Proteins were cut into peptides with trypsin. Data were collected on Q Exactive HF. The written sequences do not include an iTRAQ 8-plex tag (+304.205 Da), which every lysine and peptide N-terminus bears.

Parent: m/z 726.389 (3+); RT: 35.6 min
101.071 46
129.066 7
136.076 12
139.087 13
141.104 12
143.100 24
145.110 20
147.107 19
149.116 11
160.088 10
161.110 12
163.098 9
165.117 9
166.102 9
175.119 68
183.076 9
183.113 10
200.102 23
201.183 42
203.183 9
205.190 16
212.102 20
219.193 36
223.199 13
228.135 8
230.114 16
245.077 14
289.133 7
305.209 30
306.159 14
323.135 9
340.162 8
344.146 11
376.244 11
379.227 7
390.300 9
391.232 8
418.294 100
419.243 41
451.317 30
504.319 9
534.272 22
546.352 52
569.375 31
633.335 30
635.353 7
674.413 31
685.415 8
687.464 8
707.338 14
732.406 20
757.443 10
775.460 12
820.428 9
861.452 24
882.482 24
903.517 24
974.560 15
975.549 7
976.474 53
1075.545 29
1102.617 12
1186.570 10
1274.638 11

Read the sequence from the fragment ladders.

The precursor has m/z 726.389 and charge 3+, which gives a neutral mass of 2176.145 Da.

From the C-terminus, the y series, with water plus one proton (19.018) as its origin:
y1 175.119: +156.101 = R
y2 306.159: +131.040 = M
y3 419.243: +113.084 = L/I
y4 534.272: +115.029 = D
y5 633.335: +99.063 = V
y6 732.406: +99.071 = V
y7 861.452: +129.046 = E
y8 976.474: +115.022 = D
y9 1075.545: +99.071 = V
y11 1274.638: +199.093 = perhaps A + Q (order unknown)
Difference between MH+ and the last y ion: 902.51 = an open gap

b series | from N-terminus | start H+ (1.007):
b1 418.294: +417.287 = L/I with the terminal +304.21
b2 546.352: +128.058 = Q
b3 674.413: +128.061 = Q
b4 775.460: +101.047 = T
b5 903.517: +128.057 = Q
b6 974.560: +71.043 = A
b7 1102.617: +128.057 = Q

The peptide assignment is LQQTQAQVDEVVDIMR, for which the calculated mass is 2176.146 Da. The steps do not tell L from I, so the letters chosen there are not shown by the ladders.

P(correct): 99%
Explained peaks: 101.071 -> immonium Q, 175.119 -> y1, 200.102 -> int. QA, 212.102 -> int. QT-H2O, 228.135 -> int. QV, 230.114 -> int. QT, 245.077 -> int. DE, 289.133 -> y2-NH3, 305.209 -> whole tag, 306.159 -> y2, 344.146 -> int. VDE, 390.300 -> a1, 418.294 -> b1, 419.243 -> y3, 534.272 -> y4, 546.352 -> b2, 633.335 -> y5, 674.413 -> b3, 732.406 -> y6, 757.443 -> b4-H2O, 775.460 -> b4, 861.452 -> y7, 903.517 -> b5, 974.560 -> b6, 976.474 -> y8, 1075.545 -> y9, 1102.617 -> b7, 1186.570 -> y10-NH3, 1274.638 -> y11